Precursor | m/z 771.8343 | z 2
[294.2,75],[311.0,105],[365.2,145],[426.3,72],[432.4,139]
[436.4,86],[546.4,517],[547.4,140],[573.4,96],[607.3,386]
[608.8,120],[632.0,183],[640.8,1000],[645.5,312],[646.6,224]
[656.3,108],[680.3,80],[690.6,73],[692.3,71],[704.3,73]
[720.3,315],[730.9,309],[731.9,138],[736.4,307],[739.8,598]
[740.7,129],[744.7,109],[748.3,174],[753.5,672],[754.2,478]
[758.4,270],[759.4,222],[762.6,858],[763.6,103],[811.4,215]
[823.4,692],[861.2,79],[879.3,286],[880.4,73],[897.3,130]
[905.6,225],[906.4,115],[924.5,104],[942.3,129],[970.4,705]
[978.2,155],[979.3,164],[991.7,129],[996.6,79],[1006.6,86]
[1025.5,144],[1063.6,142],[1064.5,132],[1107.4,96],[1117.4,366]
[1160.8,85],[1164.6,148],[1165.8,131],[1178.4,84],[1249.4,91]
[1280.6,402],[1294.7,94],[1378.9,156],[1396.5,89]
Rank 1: YVYM[+15.9949]FSEGNAAM[+15.9949]K
Probability: 99%
Modifications: oxidation on M4 and oxidation on M12
Formula: C68H99N15O22S2
Theoretical neutral mass: 1541.6531 Da
Mass error: +0.6 ppm
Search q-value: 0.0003
Observed mass: 1541.654 Da
Peaks accounted for: 294.2 (y2), 365.2 (y3), 426.3 (b3), 573.4 (b4), 607.3 (y6), 640.8 (y11 2+), 690.6 (y12 2+), 692.3 (a5), 720.3 (b5), 736.4 (y7), 762.6 (prec-H2O 2+), 823.4 (y8), 970.4 (y9), 1107.4 (b9), 1117.4 (y10), 1178.4 (b10), 1249.4 (b11), 1280.6 (y11), 1396.5 (b12)

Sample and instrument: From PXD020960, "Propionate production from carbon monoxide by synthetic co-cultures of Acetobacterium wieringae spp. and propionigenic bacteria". Species listed for the study: Acetobacterium wieringae and Anaerotignum neopropionicum DSM 3847. The study asks how a synthetic co-culture of the carboxydotrophic acetogen Acetobacterium wieringae strain JM and the propionigenic Anaerotignum neopropionicum converts carbon monoxide into propionate. Co-cultures grown on CO with acetate were sampled for proteomics at the acetogenic phase (day 4) and at later propionigenic phases (days 11 and 15); gel lanes were cut into slices and measured separately. Sample details: strain: Acetobacterium wieringae strain JM + Anaerotignum neopropionicum DSM 3847; material: cell pellet; treatment: carbon monoxide with 20 mM acetate; medium: basal medium with 1 mM formate, 0.1 g/L yeast extract, 20 mM acetate, CO/N2/CO2 (50:30:20) headspace; time: day 4; extract: SDS lysate, in-gel trypsin digest; fraction: gel slice 1. Protein cleavage by trypsin. Measured on LTQ Orbitrap (CID). MS2 resolution: low (0.5 m/z tolerance).